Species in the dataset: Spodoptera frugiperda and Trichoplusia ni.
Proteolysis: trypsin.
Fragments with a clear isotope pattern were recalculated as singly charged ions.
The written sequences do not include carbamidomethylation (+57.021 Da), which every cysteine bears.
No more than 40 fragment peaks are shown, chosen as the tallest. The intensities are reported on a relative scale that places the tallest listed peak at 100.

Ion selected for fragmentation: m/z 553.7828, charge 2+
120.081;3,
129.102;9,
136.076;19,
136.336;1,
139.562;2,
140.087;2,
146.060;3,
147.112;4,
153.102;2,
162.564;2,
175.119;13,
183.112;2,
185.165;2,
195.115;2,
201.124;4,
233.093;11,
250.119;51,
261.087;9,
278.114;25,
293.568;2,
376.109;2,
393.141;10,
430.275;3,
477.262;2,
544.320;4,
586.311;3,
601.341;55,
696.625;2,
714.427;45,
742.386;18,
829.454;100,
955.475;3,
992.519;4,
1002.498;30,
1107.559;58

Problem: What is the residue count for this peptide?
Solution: It contains 10 residues.

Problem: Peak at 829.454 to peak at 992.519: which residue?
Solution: Subtraction gives 163.065, which matches the residue mass of tyrosine (Y) (163.063).

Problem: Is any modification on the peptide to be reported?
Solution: Negative.

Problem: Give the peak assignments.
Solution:
Imm-Y 136.076
y1 175.119
a2 250.119
b2-NH3 261.087
b2 278.114
b3 393.141
y4 430.275
y5 544.320
y6 601.341
y7 714.427
y8 829.454
y9 992.519

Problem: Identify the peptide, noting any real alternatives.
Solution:
#1 NYDLGNGVVR	confident

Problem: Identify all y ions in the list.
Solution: y1, y4, y5, y6, y7, y8 and y9.

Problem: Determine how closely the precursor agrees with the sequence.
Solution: The mass error is -0.5 ppm, as the calculated m/z is 553.7831.